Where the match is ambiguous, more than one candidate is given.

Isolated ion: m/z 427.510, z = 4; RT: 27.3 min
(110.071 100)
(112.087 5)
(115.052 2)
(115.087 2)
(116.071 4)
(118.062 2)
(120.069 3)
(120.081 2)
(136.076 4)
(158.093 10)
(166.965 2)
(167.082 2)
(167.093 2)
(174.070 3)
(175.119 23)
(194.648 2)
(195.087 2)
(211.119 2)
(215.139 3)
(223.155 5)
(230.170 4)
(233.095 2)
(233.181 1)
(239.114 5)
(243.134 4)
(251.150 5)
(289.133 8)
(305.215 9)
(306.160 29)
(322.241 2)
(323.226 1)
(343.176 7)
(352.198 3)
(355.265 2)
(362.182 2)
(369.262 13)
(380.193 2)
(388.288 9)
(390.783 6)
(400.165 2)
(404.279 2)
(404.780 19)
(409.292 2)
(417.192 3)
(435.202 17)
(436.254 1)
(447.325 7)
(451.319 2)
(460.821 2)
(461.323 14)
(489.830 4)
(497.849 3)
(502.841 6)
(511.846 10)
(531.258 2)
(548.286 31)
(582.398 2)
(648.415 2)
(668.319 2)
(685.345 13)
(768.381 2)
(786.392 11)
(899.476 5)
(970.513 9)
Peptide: [TMTpro]-K[TMTpro]ALTHLEMR
Reliability: 99%
Also possible: n/a
Calculated monoisotopic mass: 1706.0158 Da
Explained intensity: 81%
Backbone bonds with an ion: 8 of 8
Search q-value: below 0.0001
Source protein: Metastasis-associated protein MTA2 (MTA2, O94776)
Position in protein: 618-626
Taxon: Homo sapiens
Labelled peaks:
110.071	immonium H
548.286	y4
306.160	y2
175.119	y1
404.780	b2++
435.202	y3
461.323	b3++
685.345	y5
369.262	b1++
786.392	y6
511.846	b4++
158.093	y1-NH3
305.215	cleaved tag
970.513	y8
289.133	y2-NH3
343.176	y5++
502.841	b4-H2O++
223.155	internal HL-CO
251.150	internal HL
899.476	y7
239.114	internal TH
112.087	immonium R-NH3
243.134	internal LE
215.139	internal LT
417.192	y3-H2O
352.198	internal LTH
531.258	y4-NH3
362.182	internal HLE-H2O
668.319	y5-NH3
211.119	internal TH-CO
768.381	y6-H2O
380.193	internal HLE

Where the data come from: The origin of the sample is Homo sapiens. Sample conditions: strain: LNCaP; material: nuclear lysate. Digestion of the proteins employed trypsin. Instrument: Orbitrap Exploris 480; fragmentation: HCD.